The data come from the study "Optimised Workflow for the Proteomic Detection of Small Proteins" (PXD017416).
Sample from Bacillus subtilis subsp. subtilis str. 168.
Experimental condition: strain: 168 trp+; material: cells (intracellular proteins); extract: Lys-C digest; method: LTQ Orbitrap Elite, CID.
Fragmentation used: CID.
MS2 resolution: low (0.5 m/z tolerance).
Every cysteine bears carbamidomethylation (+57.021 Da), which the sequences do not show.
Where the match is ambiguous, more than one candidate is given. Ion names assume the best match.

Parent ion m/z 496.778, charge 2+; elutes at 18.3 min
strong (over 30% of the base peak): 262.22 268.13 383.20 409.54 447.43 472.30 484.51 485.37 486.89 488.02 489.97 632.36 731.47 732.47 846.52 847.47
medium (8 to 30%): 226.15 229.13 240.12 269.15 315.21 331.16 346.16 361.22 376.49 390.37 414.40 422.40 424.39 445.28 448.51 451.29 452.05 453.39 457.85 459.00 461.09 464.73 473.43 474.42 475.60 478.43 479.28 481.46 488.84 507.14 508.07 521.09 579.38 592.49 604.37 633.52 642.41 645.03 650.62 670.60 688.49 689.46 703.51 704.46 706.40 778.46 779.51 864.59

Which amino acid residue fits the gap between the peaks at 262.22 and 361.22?
The step is 99.00; valine (V) has residue mass 99.07 and matches it.

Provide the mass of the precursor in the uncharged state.
Neutral mass = 2 × (m/z − 1.00728) = 991.541 Da.

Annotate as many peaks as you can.
y2 = 262.22, y3 = 361.22, y7^2+ = 390.37, b4 = 414.40, b5 = 485.37, precursor-18^2+ = 488.02, y5 = 579.38, b6 = 632.36, b6 iso1 = 633.52, b7 = 731.47, b7 iso1 = 732.47, y7 = 779.51, b8 = 846.52, b8 iso1 = 847.47

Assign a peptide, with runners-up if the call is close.
1. RGSIAFVDK [98%]

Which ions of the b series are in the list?
b4, b5, b6, b7 and b8.

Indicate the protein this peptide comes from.
Minor extracellular protease Vpr (vpr, P29141), residues 409 to 417.